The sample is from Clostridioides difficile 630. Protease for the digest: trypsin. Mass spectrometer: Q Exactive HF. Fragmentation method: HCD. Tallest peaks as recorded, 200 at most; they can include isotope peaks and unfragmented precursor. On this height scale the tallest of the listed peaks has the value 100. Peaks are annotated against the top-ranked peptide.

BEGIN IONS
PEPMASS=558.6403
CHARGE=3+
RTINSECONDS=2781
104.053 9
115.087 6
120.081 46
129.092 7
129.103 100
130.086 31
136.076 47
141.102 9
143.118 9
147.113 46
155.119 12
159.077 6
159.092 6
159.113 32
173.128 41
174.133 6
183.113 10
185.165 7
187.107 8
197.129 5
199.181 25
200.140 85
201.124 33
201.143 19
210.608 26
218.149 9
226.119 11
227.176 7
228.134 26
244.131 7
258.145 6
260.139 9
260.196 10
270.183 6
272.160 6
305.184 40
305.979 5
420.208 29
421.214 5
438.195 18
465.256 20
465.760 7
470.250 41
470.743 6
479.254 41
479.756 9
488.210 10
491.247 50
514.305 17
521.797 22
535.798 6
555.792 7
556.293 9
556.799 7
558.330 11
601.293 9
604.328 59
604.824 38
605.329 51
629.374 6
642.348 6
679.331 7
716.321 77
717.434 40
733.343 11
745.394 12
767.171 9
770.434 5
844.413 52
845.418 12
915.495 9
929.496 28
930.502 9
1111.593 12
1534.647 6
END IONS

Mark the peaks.
y1-H2O at 129.10, y2-H2O at 200.14, b6 at 716.32, y6 at 604.33, b7 at 844.41, y5 at 491.25, y1 at 147.11, b8-H2O^2 at 470.25, b8^2 at 479.25, y3 at 305.18, y2-NH3 at 201.12, y1-NH3 at 130.09, y4 at 420.21, y4^2 at 210.61, int IL-CO at 199.18, y2-H2O M+1 at 201.14, b7 M+1 at 845.42, b4 at 488.21, y2 at 218.15, b5 at 601.29, b8^2 M+1 at 479.76, int DK at 244.13, int IL at 227.18, int SA at 159.08, b9^2 at 535.80, b8-NH3^2 at 470.74, y4 M+1 at 421.21

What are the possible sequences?
SDREIDKILIAN[Deamidated]SAK
Confidence: confident, 99%

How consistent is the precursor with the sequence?
The calculated m/z equals 558.6405; accordingly, the error equals -0.3 ppm.

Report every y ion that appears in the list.
y1, y2, y3, y4, y5 and y6.